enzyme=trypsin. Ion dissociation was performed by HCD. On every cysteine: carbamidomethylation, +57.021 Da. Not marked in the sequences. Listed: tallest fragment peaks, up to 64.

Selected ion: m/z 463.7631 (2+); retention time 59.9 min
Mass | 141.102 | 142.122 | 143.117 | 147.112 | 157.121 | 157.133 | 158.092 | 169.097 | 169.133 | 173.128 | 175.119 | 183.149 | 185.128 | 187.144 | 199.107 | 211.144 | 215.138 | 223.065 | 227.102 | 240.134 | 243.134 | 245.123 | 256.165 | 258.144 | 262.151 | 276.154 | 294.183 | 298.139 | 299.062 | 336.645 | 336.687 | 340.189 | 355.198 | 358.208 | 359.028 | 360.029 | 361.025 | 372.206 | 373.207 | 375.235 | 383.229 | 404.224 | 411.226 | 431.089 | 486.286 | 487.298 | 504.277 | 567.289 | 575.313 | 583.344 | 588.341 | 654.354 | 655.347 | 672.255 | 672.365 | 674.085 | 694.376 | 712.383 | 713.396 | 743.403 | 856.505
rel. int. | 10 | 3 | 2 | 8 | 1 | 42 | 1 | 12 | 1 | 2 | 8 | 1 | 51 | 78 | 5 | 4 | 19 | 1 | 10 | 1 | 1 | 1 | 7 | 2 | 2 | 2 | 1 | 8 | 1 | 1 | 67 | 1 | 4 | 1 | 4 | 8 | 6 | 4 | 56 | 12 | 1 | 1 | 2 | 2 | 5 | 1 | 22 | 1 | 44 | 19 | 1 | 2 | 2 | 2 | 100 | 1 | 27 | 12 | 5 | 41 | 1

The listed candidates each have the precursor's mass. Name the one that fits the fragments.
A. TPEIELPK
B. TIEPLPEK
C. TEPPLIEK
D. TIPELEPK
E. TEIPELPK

B = TIEPLPEK. In terms of matched b and y ions, the counts are 3 for A, 7 for B, 2 for C, 5 for D and 3 for E.

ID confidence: 99%
Annotated peaks: 147.112 (y1), 187.144 (a2), 215.138 (b2), 258.144 (y2-H2O), 276.154 (y2), 355.198 (y3-H2O), 373.207 (y3), 486.286 (y4), 583.344 (y5), 694.376 (y6-H2O), 712.383 (y6)